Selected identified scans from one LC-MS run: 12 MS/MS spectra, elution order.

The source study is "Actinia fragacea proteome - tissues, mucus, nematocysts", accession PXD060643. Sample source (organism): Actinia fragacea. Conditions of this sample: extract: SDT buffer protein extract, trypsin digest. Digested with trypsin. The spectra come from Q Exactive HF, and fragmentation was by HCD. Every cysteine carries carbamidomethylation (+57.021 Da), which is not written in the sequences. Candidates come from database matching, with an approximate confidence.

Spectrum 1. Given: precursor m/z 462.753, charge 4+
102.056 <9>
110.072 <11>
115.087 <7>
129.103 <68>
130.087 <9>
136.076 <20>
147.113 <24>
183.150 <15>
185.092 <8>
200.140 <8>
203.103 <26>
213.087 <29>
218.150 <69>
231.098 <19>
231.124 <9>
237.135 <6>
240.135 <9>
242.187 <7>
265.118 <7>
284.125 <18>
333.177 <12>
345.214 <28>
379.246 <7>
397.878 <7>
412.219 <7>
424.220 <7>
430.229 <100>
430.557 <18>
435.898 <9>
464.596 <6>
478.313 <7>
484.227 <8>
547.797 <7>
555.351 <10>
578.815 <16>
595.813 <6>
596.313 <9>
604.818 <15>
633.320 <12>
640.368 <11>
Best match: LKHVETEEKNPLPDAK (99%)
Theoretical neutral mass: 1846.9789 Da
Bond coverage: 10 of 15
Source protein: Microtubule-associated protein futsch-like (LOC116298974, A0A6P8ICI1)
Peak labels: {"imm E": 102.056, "imm H": 110.072, "y1-H2O": 129.103, "y1-NH3": 130.087, "y1": 147.113, "int(PD-CO)": 185.092, "y2-H2O": 200.140, "int(ET-CO)": 203.103, "int(PD)": 213.087, "y2": 218.150, "int(ET)": 231.098, "int(HV)": 237.135, "b2": 242.187, "int(PDA)": 284.125, "y3": 333.177, "b3": 379.246, "y4-H2O": 412.219, "y4": 430.229, "b11^3": 435.898, "b4": 478.313, "b9^2": 547.797, "b10-H2O^2": 595.813, "b10-H2O^2+i": 596.313, "b10^2": 604.818, "y6": 640.368}

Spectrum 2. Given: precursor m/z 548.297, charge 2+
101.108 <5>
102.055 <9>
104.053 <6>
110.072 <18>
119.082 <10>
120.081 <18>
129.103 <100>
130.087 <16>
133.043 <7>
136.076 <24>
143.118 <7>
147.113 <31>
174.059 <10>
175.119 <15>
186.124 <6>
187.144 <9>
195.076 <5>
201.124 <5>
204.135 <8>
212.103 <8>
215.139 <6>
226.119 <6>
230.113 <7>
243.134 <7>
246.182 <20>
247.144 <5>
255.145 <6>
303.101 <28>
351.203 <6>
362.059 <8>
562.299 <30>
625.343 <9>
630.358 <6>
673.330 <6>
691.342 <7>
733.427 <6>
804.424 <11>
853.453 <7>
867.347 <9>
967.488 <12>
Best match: KYIEPNFGK (99%)
Theoretical neutral mass: 1094.5760 Da
Bond coverage: 7 of 8
Peak labels: {"a1": 101.108, "imm E": 102.055, "imm F": 120.081, "y1-H2O": 129.103, "y1-NH3": 130.087, "imm Y": 136.076, "y1": 147.113, "y2-H2O": 186.124, "y2": 204.135, "y3": 351.203, "y5": 562.299, "y6-H2O": 673.330, "y6": 691.342, "y7": 804.424, "y8": 967.488}

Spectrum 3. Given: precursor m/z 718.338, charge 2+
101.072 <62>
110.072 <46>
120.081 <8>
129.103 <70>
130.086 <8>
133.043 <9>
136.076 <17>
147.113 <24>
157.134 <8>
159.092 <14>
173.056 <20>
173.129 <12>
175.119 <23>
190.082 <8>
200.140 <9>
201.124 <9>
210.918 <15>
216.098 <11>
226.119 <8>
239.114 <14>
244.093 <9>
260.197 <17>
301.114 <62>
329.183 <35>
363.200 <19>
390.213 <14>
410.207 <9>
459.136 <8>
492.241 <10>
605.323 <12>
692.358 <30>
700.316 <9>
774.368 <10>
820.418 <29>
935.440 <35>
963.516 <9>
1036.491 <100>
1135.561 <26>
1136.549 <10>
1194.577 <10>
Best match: GDQVTDQSLESTR (99%)
Theoretical neutral mass: 1434.6587 Da
Bond coverage: 10 of 12
Source protein: Synaptosomal-associated protein (LOC116295592, A0A6P8I3A1)
Peak labels: {"imm Q": 101.072, "b2": 173.056, "int(VT-CO)": 173.129, "y1": 175.119, "int(VT)": 201.124, "int(QS)": 216.098, "int(DQ)": 244.093, "b3": 301.114, "int(QVT)": 329.183, "y3": 363.200, "y4": 492.241, "y5": 605.323, "y6": 692.358, "y7": 820.418, "y8": 935.440, "y9": 1036.491, "y10": 1135.561}

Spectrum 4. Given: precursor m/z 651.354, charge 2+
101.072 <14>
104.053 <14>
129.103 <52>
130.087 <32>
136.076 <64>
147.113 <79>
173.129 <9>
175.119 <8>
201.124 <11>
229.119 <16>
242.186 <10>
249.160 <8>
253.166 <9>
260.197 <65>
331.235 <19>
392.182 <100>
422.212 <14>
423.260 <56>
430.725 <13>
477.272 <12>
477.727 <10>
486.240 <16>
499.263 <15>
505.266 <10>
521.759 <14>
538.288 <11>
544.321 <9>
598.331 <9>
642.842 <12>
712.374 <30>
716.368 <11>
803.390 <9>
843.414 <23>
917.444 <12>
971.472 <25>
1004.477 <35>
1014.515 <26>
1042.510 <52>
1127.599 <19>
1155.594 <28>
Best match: LRNDVNMQALK (99%)
Theoretical neutral mass: 1300.6922 Da
Bond coverage: 7 of 10
Source protein: Myosin-10-like (LOC116307794, A0A6P8J216)
Peak labels: {"imm Q": 101.072, "imm M": 104.053, "y1-H2O": 129.103, "y1-NH3": 130.087, "y1": 147.113, "y2-H2O": 242.186, "b2-NH3": 253.166, "y2": 260.197, "y3": 331.235, "b7^2": 422.212, "b8-NH3^2": 477.727, "b8^2": 486.240, "b4": 499.263, "b9^2": 521.759, "b5": 598.331, "prec-NH3^2": 642.842, "b6": 712.374, "b7": 843.414, "b8": 971.472, "a9": 1014.515, "b9": 1042.510, "a10": 1127.599, "b10": 1155.594}

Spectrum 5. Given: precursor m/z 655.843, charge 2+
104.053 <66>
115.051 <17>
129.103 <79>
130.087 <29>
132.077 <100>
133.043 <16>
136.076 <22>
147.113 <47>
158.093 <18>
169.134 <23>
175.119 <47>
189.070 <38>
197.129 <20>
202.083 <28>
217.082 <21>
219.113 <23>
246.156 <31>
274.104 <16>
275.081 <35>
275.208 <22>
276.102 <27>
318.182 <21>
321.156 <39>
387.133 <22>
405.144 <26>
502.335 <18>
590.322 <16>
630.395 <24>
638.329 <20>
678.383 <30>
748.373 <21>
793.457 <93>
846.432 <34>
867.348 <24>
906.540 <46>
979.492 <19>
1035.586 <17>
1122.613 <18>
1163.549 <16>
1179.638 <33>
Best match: MGSEIYQNLKK (99%)
Theoretical neutral mass: 1309.6700 Da
Bond coverage: 9 of 10
Source protein: Enolase (LOC116297526, A0A6P8I1G4)
Peak labels: {"imm M": 104.053, "y1-H2O": 129.103, "y1-NH3": 130.087, "imm Y": 136.076, "y1": 147.113, "b2": 189.070, "int(SE)": 217.082, "int(GSE)": 274.104, "y2": 275.208, "b3": 276.102, "b4-H2O": 387.133, "b4": 405.144, "y4": 502.335, "y10^2": 590.322, "y5": 630.395, "y6": 793.457, "y7": 906.540, "y8": 1035.586, "y9": 1122.613, "y10": 1179.638}

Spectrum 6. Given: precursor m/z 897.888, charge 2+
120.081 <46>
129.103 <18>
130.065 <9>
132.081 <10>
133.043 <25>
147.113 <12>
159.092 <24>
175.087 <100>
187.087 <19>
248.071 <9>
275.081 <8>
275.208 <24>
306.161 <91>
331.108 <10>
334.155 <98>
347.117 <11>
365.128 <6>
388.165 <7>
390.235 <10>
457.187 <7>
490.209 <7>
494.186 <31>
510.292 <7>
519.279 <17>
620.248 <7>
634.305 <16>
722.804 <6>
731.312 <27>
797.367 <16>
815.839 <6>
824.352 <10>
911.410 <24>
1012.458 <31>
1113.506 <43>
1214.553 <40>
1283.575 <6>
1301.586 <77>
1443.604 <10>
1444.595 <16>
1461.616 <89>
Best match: FWCSTTTNYDEDKK (99%)
Theoretical neutral mass: 1793.7567 Da
Bond coverage: 13 of 13
Source protein: Epididymal sperm-binding protein 1-like (LOC116287957, A0A6P8HCV8)
Peak labels: {"imm F": 120.081, "y1-H2O": 129.103, "imm C(cam)": 133.043, "y1": 147.113, "imm W": 159.092, "int(CS)": 248.071, "y2": 275.208, "a2": 306.161, "b2": 334.155, "int(WC)": 347.117, "y3": 390.235, "b3": 494.186, "y4": 519.279, "y5": 634.305, "y12-NH3^2": 722.804, "y12^2": 731.312, "y6": 797.367, "y13^2": 824.352, "y7": 911.410, "y8": 1012.458, "y9": 1113.506, "y10": 1214.553, "y11-H2O": 1283.575, "y11": 1301.586, "y12-H2O": 1443.604, "y12-NH3": 1444.595, "y12": 1461.616}

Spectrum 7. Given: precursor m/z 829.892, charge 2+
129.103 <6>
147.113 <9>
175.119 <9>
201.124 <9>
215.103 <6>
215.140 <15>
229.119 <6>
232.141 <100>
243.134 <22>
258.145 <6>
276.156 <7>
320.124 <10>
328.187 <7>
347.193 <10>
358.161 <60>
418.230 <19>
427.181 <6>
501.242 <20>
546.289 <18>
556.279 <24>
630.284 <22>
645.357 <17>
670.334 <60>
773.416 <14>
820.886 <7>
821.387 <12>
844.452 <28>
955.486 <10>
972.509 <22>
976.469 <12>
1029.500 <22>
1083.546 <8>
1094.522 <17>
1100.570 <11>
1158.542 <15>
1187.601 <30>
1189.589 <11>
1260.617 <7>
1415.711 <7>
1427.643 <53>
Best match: FGDVEPIRDEGPDGR (90%)
Theoretical neutral mass: 1657.7696 Da
Bond coverage: 6 of 14
Source protein: Uncharacterized protein LOC116305851 isoform X1 (LOC116305851, A0A6P8IWC8)
Peak labels: {"y1": 175.119, "int(VE-CO)": 201.124, "int(DV)": 215.103, "int(VE)": 229.119, "y2": 232.141, "b3": 320.124, "y5": 501.242, "y10^2": 556.279, "y6": 630.284, "y12^2": 670.334, "prec-H2O^2": 820.886, "prec-NH3^2": 821.387, "b9": 1029.500, "y10-NH3": 1094.522, "b10": 1158.542, "b13": 1427.643}

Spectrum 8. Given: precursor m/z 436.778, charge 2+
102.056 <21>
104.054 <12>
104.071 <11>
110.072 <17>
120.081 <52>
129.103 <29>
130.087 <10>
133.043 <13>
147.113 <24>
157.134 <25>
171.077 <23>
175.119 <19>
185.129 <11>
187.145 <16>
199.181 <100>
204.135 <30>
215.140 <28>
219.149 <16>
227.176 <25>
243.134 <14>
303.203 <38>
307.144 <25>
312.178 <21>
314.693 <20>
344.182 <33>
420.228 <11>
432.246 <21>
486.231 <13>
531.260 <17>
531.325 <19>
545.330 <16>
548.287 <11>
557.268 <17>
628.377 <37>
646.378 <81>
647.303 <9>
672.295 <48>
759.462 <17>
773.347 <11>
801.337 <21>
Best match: LLTLEVGK (99%)
Theoretical neutral mass: 871.5379 Da
Bond coverage: 7 of 7
Source protein: aldehyde dehydrogenase (NAD(+)) (LOC116299278, A0A6P8I715)
Peak labels: {"imm E": 102.056, "y1-H2O": 129.103, "y1-NH3": 130.087, "y1": 147.113, "int(LT-CO)": 187.145, "a2": 199.181, "y2": 204.135, "int(LT)": 215.140, "b2": 227.176, "int(LE)": 243.134, "y3": 303.203, "int(TLE)": 344.182, "y4": 432.246, "y5": 545.330, "y6": 646.378, "y7": 759.462}

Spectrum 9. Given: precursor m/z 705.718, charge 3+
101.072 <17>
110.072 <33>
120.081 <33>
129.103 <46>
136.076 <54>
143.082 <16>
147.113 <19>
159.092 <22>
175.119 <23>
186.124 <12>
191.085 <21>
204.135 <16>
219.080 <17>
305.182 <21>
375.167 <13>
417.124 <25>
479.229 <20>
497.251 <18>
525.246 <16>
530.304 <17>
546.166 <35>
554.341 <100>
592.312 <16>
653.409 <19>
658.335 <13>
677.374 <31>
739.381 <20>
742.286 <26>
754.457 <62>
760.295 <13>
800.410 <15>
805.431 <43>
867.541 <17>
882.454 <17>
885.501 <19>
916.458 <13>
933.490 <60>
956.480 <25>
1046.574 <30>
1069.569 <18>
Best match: GKGQLSQEQIIQQFNQLR (90%)
Theoretical neutral mass: 2114.1232 Da
Bond coverage: 8 of 17
Source protein: Prefoldin subunit 2-like (LOC116291825, A0A6P8HEP8)
Peak labels: {"imm Q": 101.072, "imm F": 120.081, "y1": 175.119, "b2": 186.124, "y4": 530.304, "y5": 677.374, "y6": 805.431, "y7-NH3": 916.458, "y7": 933.490, "b9": 956.480, "y8": 1046.574, "b10": 1069.569}

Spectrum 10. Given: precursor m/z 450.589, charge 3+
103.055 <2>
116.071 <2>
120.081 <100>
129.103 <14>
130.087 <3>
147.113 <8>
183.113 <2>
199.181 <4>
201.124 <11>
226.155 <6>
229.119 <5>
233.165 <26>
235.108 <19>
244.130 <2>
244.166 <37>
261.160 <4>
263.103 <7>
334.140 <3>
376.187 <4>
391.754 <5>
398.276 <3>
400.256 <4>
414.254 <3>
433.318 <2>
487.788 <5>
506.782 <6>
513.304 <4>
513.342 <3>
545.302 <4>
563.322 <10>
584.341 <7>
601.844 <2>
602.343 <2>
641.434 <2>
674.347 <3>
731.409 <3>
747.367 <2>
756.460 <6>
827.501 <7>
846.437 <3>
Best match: FLDFADKLGVPK (99%)
Theoretical neutral mass: 1348.7391 Da
Bond coverage: 10 of 11
Source protein: Transgelin (LOC116290234, A0A6P8HBT5)
Peak labels: {"imm F": 120.081, "y1-H2O": 129.103, "y1-NH3": 130.087, "y1": 147.113, "int(LD-CO)": 201.124, "y2-H2O": 226.155, "int(LD)": 229.119, "a2": 233.165, "int(DF-CO)": 235.108, "int(DK)": 244.130, "y2": 244.166, "b2": 261.160, "int(DF)": 263.103, "int(DFA)": 334.140, "b3": 376.187, "int(KLGV)": 398.276, "y4": 400.256, "y8^2": 414.254, "y9^2": 487.788, "y5": 513.342, "y10^2": 545.302, "y11^2": 601.844, "y11^2+i": 602.343, "y6": 641.434, "y7": 756.460, "y8": 827.501}

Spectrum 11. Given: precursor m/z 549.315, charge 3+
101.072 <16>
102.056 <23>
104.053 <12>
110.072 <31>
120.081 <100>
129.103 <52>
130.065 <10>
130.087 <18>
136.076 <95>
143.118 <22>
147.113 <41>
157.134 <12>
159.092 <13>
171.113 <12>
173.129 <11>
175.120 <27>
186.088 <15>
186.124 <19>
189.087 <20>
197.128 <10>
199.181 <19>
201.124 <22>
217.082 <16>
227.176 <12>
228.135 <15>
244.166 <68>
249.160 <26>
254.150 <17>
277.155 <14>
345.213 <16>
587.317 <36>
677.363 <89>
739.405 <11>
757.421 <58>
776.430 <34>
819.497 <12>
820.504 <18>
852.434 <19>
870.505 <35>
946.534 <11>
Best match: KSNSGLLGLVGQFTPK (99%)
Theoretical neutral mass: 1644.9199 Da
Bond coverage: 8 of 15
Source protein: Neurogenic locus notch homolog protein 1-like isoform X1 (LOC116305499, A0A6P8IW82)
Peak labels: {"imm Q": 101.072, "imm F": 120.081, "y1-H2O": 129.103, "y1-NH3": 130.087, "int(GL-CO)": 143.118, "y1": 147.113, "int(GL)": 171.113, "int(GQ)": 186.088, "int(LL-CO)": 199.181, "int(LL)": 227.176, "y2": 244.166, "y3": 345.213, "b6": 587.317, "y6": 677.363, "b8-H2O": 739.405, "b8": 757.421, "y7": 776.430, "b9": 870.505, "y9": 946.534}

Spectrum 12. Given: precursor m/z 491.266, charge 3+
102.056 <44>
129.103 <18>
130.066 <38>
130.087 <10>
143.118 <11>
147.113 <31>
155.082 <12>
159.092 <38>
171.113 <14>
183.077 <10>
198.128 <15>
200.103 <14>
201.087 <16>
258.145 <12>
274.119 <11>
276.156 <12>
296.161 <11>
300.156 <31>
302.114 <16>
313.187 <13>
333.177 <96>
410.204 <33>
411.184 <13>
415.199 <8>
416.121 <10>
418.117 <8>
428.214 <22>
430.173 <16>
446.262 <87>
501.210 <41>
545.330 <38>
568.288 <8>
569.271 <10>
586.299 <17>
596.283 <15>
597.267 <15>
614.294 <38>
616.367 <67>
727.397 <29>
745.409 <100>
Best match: QAIDWIEAVLGEK (99%)
Theoretical neutral mass: 1470.7718 Da
Bond coverage: 11 of 12
Source protein: Transgelin (LOC116290234, A0A6P8HBT5)
Peak labels: {"imm E": 102.056, "y1-H2O": 129.103, "y1-NH3": 130.087, "int(AV-CO)": 143.118, "y1": 147.113, "imm W": 159.092, "int(AV)": 171.113, "b2-NH3": 183.077, "b2": 200.103, "int(EA)": 201.087, "y2-H2O": 258.145, "int(DW-CO)": 274.119, "y2": 276.156, "b3-NH3": 296.161, "int(AID)": 300.156, "int(DW)": 302.114, "b3": 313.187, "y3": 333.177, "b4-H2O": 410.204, "b4-NH3": 411.184, "int(IDW)": 415.199, "b4": 428.214, "y4": 446.262, "y5": 545.330, "a5": 586.299, "b5-H2O": 596.283, "b5-NH3": 597.267, "b5": 614.294, "y6": 616.367, "y7-H2O": 727.397, "y7": 745.409}